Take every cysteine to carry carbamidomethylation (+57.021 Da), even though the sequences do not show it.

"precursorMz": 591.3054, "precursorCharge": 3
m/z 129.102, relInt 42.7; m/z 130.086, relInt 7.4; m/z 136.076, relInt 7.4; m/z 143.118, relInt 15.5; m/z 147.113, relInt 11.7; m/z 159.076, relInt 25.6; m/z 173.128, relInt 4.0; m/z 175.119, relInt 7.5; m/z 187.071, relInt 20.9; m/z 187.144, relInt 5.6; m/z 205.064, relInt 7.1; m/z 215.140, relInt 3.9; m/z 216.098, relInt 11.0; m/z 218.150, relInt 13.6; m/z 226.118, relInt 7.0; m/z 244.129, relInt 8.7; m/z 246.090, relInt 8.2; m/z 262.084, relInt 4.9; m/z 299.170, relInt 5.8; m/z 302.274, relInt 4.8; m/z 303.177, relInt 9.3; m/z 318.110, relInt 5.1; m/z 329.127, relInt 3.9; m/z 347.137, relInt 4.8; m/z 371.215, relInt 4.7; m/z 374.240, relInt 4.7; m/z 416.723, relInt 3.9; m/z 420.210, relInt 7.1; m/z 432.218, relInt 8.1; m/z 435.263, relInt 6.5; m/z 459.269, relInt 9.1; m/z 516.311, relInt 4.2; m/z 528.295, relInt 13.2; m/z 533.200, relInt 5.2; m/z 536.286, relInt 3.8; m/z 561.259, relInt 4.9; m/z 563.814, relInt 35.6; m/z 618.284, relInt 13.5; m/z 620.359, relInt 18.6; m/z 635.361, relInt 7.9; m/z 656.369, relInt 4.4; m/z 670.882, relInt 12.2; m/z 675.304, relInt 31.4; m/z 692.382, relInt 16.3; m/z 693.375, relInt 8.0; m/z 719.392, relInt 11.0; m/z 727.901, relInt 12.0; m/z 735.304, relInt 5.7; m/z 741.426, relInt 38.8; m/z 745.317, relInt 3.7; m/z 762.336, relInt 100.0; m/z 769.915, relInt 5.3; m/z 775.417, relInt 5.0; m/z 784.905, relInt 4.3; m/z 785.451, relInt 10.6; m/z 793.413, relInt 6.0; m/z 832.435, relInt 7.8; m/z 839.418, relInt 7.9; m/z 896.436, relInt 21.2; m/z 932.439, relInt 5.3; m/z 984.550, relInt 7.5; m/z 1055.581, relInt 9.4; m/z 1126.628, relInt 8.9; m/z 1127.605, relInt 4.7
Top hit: DAMNTLAADKPQAAGVAK (high)
Modified residues: none
Formula: C74H126N22O26S
Monoisotopic mass: 1770.8934 Da
Mass error: +0.5 ppm
Matched intensity: 46%
Backbone bonds with an ion: 13 of 17
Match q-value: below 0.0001
Source protein: Extrinsic protein in photosystem II (Esi_0099_0089, D8LUC2)
Location: 157-174
Observed mass: 1770.894 Da
Residues whose order the peaks leave open: D1-A2, P11-Q12, G15-V16
Peak annotations:
y1-H2O 129.102
y1-NH3 130.086
y1 147.113
a2 159.076
b2 187.071
y2 218.150
AAGV internal 299.170
b3 318.110
MNT-H2O internal 329.127
MNT internal 347.137
y8^2 371.215
y4 374.240
y9^2 435.263
y6 516.311
y11^2 528.295
b5 533.200
y12^2 563.814
y13^2 620.359
y14^2 670.882
y15-NH3^2 719.392
y15^2 727.901
y8 741.426
y16-NH3^2 784.905
y16^2 793.413
y10 984.550
y11 1055.581
y12 1126.628

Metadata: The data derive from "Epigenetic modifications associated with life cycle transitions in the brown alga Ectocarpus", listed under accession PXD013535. Sample species: Ectocarpus siliculosus. Experimental condition: strain: Ec32; material: histones from isolated nuclei; extract: acid-extracted histones, SDS-PAGE gel band, protease digest. Proteolytic enzyme: trypsin. The instrument was Q Exactive HF-X, and the fragmentation method was HCD.